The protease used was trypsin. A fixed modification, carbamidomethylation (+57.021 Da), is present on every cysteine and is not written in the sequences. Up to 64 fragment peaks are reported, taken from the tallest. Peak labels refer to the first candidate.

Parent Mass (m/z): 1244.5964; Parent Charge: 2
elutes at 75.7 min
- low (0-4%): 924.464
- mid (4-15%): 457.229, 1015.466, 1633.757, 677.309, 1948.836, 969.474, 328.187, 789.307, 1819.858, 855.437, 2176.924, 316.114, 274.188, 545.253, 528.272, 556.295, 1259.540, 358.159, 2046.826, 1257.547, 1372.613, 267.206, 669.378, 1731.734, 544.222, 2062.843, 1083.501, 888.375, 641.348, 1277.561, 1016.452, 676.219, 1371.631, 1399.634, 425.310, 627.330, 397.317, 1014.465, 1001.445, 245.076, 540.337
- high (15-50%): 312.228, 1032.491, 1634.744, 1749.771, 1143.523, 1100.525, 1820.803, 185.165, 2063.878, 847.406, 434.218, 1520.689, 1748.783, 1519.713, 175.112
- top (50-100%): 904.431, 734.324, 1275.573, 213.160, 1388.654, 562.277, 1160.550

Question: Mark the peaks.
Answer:
  274.188 y2
  434.218 y3
  562.277 y4
  677.309 y5
  734.324 y6
  847.406 y7
  904.431 y8
  1032.491 y9
  1160.550 y10
  1275.573 y11
  1388.654 y12
  1519.713 y13
  1633.757 y14
  1748.783 y15
  1948.836 y17
  2063.878 y18
  2176.924 y19
  213.160 b2
  312.228 b3
  425.310 b4
  540.337 b5
  669.378 b6
  855.437 b8
  969.474 b9
  1100.525 b10
  545.253 y4-17
  1014.465 y9-18
  1015.466 y9-17
  1143.523 y10-17
  1257.547 y11-18
  1371.631 y12-17
  1731.734 y15-17
  2046.826 y18-17
  1083.501 b10-17
  185.165 a2
  397.317 a4
  245.076 int DE
  316.114 int DEA
  328.187 int VID
  358.159 int IDE
  457.229 int VIDE

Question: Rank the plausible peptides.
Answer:
- VLVIDEADNMLDQQGLGDQCVR (99%)

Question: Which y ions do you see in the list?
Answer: y2, y3, y4, y5, y6, y7, y8, y9, y10, y11, y12, y13, y14, y15, y17, y18 and y19.

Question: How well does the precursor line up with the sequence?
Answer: Error in ppm: +2.0 (calculated m/z 1244.5940).

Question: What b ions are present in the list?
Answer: b2, b3, b4, b5, b6, b8, b9 and b10.